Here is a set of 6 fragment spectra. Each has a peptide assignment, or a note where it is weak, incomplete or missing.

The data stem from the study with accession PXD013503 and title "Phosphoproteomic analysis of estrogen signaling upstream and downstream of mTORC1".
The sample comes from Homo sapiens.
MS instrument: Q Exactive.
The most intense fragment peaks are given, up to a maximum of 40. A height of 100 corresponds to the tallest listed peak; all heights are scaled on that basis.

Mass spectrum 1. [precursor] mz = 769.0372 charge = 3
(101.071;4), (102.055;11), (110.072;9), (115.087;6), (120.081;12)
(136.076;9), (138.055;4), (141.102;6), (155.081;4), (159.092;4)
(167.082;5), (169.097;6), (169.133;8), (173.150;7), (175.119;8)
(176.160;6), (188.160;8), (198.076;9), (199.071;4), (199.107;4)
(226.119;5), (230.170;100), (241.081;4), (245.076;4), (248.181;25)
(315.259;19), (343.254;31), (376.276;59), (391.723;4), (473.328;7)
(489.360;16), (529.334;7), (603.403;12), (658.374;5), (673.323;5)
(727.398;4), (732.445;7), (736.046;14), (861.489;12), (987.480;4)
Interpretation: unassigned

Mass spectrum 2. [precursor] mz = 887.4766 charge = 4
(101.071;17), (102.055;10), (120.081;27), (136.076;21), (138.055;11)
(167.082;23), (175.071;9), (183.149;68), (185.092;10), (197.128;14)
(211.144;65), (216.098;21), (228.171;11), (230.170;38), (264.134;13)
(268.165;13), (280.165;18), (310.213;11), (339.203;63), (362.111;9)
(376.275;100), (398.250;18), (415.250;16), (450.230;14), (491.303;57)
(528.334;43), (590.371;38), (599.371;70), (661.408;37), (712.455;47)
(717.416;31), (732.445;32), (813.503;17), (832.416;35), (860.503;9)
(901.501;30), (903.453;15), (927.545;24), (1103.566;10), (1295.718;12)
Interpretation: none found

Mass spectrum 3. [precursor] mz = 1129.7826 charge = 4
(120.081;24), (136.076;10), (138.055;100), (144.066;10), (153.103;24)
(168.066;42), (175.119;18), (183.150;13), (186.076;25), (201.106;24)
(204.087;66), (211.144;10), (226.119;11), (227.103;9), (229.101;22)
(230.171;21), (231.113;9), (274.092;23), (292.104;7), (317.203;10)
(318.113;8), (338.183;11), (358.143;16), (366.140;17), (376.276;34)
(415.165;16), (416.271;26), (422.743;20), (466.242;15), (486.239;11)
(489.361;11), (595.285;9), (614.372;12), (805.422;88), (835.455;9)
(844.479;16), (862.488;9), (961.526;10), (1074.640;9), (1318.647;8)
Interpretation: none found

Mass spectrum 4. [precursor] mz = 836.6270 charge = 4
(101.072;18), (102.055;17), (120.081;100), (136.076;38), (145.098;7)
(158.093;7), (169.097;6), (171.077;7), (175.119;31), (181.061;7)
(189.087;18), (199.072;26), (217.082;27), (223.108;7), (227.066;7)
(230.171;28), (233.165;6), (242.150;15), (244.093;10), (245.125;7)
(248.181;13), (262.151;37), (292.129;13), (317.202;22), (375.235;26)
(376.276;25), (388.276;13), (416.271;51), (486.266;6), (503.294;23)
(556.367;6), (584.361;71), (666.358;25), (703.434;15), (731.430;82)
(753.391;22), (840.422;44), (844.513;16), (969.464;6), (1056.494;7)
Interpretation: none found

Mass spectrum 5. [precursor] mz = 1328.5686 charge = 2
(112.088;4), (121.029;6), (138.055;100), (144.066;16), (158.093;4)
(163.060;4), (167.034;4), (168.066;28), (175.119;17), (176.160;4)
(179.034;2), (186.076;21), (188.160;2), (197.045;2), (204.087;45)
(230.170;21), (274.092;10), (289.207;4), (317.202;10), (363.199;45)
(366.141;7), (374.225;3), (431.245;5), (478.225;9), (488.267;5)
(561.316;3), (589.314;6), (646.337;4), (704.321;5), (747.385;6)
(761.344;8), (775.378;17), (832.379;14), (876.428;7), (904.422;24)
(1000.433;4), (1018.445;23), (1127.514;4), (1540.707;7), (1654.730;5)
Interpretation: (+229.16)-SGGGTGEEPGS(+79.97)QGLN(+0.98)GEAGPEDSTR
How sure: 90%
Formula: C99[13C]4H164N30[15N]O49P
Precursor mass error: +3.4 ppm
Source protein: Protein phosphatase 1G (PPM1G, O15355)
Residues the ladder does not order: P9-N15, G16-E17, P20-E21, S23-T24
Labelled peaks:
ion	m/z
y3+	363.199
b8+	904.422
y10+	1018.445
whole tag	230.170
y1+	175.119
b7+	775.378
y8+	832.379
b1+	317.202
y4+	478.225
y7+	761.344
a8+	876.428
b15-H3PO4+	1540.707
a7+	747.385
b5+	589.314
y6+	704.321
b3+	431.245
y17-H3PO4+	1654.730
b4+	488.267
Imm-R-NH3	112.088
b6+	646.337
a1+	289.207
y1-NH3+	158.093
y10-H2O+	1000.433
b11-H3PO4+	1127.514
b2+	374.225
a5+	561.316

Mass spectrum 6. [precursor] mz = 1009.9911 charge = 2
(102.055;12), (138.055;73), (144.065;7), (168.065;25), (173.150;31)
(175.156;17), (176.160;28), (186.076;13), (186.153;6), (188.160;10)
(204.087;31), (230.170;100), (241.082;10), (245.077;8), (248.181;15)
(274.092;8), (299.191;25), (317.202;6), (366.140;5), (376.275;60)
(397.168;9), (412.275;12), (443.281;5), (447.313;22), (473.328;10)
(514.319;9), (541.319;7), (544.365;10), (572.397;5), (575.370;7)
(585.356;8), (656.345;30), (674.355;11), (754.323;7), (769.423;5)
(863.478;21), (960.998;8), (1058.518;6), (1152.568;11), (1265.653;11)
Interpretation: (+229.16)-S(+79.97)LEDISSDSSNQAK(+229.16)
How sure: 99%
Formula: C74[13C]8H138N19[15N]2O35P
Precursor mass error: +3.2 ppm
Source protein: Synaptotagmin-like protein 2 (SYTL2, Q9HCH5)
Residues the ladder does not order: L2-D4, S6-D8, S9-N11
Labelled peaks:
ion	m/z
whole tag	230.170
y1+	376.275
b4-H3PO4+	656.345
y2+	447.313
y6+	863.478
b2-H3PO4+	412.275
Imm-E	102.055
y10+	1265.653
y9+	1152.568
b1+	397.168
precursor-H3PO4++	960.998
y3+	575.370
b4+	754.323
b3-H3PO4+	541.319
b8-H3PO4+	1058.518
b5-H3PO4+	769.423